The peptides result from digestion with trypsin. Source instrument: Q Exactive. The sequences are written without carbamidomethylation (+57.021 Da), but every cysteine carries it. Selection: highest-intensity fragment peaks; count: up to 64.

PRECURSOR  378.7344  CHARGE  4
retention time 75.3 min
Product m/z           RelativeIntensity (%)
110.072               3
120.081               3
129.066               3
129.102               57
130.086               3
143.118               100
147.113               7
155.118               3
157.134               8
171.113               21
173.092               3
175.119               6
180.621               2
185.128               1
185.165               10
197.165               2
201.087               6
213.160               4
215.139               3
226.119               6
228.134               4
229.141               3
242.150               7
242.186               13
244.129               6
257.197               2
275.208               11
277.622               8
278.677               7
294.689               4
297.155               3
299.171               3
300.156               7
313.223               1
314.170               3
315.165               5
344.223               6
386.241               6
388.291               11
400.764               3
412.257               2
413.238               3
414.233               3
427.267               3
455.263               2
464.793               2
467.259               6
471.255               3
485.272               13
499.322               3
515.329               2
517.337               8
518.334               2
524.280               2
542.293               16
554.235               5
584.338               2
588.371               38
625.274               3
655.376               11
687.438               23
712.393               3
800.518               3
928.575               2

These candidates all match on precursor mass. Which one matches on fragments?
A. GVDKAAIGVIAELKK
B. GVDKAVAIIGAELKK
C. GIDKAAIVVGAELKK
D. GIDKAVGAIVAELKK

Candidate D: GIDKAVGAIVAELKK. Ion types: b and y; matched: 12 for A, 7 for B, 9 for C and 18 for D.

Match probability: 99%
Fragment matches: a2 (143.118) | y1-H2O (129.102) | y5 (588.371) | y6 (687.438) | b2 (171.113) | b5 (485.272) | internal LK (242.186) | y2 (275.208) | y3 (388.291) | internal IV-CO (185.165) | y4 (517.337) | internal AI-CO (157.134) | internal GAI (242.150) | internal VAE (300.156) | y1 (147.113) | b5-H2O (467.259) | y6++ (344.223) | internal DK (244.129) | a4 (386.241) | internal AE (201.087) | internal DKA (315.165) | internal IV (213.160) | y5++ (294.689) | internal AVG (228.134) | y1-NH3 (130.086) | y7 (800.518) | b9++ (413.238) | y7++ (400.764) | b8 (712.393) | internal AEL (314.170) | b4 (414.233) | y4-H2O (499.322) | internal AVGA (299.171) | internal AE-CO (173.092) | internal GA (129.066) | y9 (928.575) | y9++ (464.793) | y2-H2O (257.197) | b6 (584.338) | internal AI (185.128)